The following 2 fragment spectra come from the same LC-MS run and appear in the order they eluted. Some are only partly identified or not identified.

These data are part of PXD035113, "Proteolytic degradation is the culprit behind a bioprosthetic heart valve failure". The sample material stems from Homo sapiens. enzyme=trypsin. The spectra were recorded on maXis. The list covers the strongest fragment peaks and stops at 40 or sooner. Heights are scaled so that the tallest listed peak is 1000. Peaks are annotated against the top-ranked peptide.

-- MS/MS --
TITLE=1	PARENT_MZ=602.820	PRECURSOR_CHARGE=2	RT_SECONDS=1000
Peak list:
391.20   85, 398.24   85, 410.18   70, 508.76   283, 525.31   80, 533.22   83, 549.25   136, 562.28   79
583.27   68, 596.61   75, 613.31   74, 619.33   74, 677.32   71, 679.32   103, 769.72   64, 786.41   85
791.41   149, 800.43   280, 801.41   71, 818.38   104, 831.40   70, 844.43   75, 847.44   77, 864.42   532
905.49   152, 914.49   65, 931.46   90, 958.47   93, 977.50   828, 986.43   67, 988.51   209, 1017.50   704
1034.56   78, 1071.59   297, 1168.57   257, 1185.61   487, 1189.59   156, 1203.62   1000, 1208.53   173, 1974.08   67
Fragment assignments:
| m/z | ion |
|---|---|
| 398.24 | b4 |
| 786.41 | b7 |
| 800.43 | y8-CH4SO |
| 864.42 | y8 |
| 977.50 | y9 |
Possible sequences:
1. NIIGLQM[Oxidation]GTNK (65%)
2. anything else (35%)

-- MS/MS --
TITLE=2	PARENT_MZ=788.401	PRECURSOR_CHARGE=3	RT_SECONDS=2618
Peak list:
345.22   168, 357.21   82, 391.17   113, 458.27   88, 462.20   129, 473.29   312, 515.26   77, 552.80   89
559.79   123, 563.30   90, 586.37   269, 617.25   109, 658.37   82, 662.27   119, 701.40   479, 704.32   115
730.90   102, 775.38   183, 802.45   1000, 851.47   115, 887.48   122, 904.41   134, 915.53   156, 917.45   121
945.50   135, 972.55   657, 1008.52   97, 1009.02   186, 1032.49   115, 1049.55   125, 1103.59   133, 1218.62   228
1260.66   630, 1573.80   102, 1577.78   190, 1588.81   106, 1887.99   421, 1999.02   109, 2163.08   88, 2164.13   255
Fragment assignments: no ion series assigned
Possible sequences: none found